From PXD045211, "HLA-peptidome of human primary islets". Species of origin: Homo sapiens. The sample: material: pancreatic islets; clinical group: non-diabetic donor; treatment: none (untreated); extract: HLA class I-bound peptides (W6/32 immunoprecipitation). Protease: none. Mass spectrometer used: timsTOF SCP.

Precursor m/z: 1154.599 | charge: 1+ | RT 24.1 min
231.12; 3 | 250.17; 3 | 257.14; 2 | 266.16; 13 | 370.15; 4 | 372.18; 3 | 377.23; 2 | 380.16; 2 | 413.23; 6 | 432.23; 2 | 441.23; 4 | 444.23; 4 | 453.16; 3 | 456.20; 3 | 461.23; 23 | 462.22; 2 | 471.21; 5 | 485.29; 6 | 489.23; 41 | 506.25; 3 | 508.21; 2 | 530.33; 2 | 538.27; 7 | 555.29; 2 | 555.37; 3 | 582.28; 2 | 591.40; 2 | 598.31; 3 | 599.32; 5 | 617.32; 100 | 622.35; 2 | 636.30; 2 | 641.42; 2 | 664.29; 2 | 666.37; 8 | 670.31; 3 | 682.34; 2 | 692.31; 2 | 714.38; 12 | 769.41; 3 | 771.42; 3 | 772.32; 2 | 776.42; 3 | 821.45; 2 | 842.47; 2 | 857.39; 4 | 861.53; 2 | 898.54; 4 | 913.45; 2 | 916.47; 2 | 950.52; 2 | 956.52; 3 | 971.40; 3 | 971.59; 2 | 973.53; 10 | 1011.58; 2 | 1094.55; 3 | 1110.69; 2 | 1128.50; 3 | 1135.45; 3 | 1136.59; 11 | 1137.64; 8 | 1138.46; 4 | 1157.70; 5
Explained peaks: 441.23 (y3); 538.27 (y4); 666.37 (y5); 950.52 (y7); 489.23 (b4); 617.32 (b5); 714.38 (b6); 842.47 (b7); 973.53 (b8); 471.21 (b4-18); 599.32 (b5-18); 956.52 (b8-17); 461.23 (a4); 1136.59 (precursor-18); 266.16 (internal-HK); 413.23 (internal-FHK); 485.29 (internal-KPKM)
What it could be:
* FGFHKPKMY, probability 0.99
Modified residues: none
Formula: C57H79N13O11S
Bonds covered: 6 of 8
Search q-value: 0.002
Source protein: SIN3-HDAC complex-associated factor (SINHCAF, Q9NP50)
Residues: 2-10
Organism: Homo sapiens
Order not fixed by the main ion series: F1-G2, F3-H4